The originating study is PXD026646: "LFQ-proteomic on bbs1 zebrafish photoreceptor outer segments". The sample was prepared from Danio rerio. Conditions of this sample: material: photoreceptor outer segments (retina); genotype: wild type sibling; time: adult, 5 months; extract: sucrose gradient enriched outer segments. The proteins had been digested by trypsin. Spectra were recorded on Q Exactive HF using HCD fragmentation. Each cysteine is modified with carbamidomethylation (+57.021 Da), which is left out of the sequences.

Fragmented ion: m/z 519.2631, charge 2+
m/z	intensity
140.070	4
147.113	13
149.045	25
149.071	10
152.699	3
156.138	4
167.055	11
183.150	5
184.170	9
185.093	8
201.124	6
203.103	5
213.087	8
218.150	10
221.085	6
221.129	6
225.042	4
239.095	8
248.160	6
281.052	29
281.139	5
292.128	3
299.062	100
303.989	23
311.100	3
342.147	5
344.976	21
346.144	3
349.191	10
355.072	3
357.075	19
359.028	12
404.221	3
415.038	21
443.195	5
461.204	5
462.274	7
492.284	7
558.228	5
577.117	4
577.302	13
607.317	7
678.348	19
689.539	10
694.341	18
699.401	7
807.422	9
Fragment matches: y6+ 694.34 | y1+ 147.11 | y7+ 807.42 | b2-H2O+ 213.09 | y5+ 607.32 | y4+ 492.28 | y2+ 248.16 | a2+ 203.10 | y7++ 404.22
ID: ETLSDLMTK 90%
Calculated monoisotopic mass: 1036.5111 Da
Matched intensity: 14%
Bond coverage: 6 of 8
Taxon: Danio rerio
Precursor neutral mass: 1036.512 Da
Order not fixed by the main ion series: E1-T2, L6-M7